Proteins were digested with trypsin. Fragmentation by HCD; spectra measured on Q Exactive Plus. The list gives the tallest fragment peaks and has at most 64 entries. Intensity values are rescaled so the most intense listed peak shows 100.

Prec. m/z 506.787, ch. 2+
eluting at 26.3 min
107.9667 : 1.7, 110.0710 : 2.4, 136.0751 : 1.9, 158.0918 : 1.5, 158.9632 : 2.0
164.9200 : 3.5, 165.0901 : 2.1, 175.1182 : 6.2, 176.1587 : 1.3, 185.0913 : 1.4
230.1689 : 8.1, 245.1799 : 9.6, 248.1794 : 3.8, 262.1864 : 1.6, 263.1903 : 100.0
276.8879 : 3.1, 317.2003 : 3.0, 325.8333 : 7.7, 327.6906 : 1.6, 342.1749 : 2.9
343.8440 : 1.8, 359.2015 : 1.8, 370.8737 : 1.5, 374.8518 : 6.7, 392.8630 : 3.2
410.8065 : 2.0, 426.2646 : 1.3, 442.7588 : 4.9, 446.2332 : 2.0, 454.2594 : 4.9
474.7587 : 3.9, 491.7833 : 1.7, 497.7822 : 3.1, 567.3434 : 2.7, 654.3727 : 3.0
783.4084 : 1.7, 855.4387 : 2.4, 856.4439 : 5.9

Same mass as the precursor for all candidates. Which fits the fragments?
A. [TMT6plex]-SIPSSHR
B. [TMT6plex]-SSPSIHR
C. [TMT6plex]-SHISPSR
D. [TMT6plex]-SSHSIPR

C, which is [TMT6plex]-SHISPSR. Number of matched b and y ions: 2 for A, 2 for B, 8 for C and 2 for D.

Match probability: 98%
Identified fragments: 175.1182 y1, 359.2015 y3, 446.2332 y4, 317.2003 b1, 454.2594 b2, 567.3434 b3, 654.3727 b4, 327.6906 b4++, 158.0918 y1-NH3, 342.1749 y3-NH3, 426.2646 a2, 497.7822 precursor-H2O++, 110.0710 H immonium, 230.1689 cleaved tag